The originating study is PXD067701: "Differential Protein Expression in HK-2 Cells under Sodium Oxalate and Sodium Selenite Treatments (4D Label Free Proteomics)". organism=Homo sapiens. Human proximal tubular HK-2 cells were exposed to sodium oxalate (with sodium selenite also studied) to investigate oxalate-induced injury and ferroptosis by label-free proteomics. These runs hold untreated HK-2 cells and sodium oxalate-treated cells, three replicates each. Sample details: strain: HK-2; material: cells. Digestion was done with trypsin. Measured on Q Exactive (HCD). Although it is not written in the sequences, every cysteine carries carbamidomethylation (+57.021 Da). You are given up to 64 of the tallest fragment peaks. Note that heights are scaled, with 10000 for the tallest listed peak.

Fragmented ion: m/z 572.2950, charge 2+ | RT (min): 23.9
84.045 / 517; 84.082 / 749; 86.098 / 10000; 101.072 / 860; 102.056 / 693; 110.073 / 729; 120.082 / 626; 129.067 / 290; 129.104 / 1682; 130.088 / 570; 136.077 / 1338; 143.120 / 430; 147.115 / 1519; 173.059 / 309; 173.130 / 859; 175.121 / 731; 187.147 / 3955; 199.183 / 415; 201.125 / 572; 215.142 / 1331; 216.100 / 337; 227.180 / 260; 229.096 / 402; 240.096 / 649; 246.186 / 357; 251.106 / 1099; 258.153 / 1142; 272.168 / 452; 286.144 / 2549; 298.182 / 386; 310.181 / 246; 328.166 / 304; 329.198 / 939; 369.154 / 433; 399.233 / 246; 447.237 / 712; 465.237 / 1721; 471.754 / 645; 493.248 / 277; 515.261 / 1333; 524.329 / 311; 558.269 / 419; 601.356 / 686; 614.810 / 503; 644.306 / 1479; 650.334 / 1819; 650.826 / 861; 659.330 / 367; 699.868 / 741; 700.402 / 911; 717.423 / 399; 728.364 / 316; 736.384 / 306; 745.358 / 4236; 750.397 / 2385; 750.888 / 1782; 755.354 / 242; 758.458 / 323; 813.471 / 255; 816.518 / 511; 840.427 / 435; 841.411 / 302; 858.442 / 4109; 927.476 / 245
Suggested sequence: DGILTEGEGPR 99%
Mods: none; Monoisotopic mass: 1142.5568 Da; Error: +16.3 ppm; Intensity explained: 53%; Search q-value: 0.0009; Source protein: ERO1-like protein alpha (ERO1A, Q96HE7); Protein positions: 289-299; Peptide ends: one end was not made by the enzyme
Identified fragments:
ion	m/z
imm(E-H2O)	84.045
imm(L/I)	86.098
imm(E)	102.056
b2	173.059
y1	175.121
internal LT-CO	187.147
internal IL-CO	199.183
internal LT	215.142
internal IL	227.180
a3	258.153
b3	286.144
y3	329.198
b4	399.233
y5	515.261
y6	644.306
y7	745.358
y8-H2O	840.427
y8-NH3	841.411
y8	858.442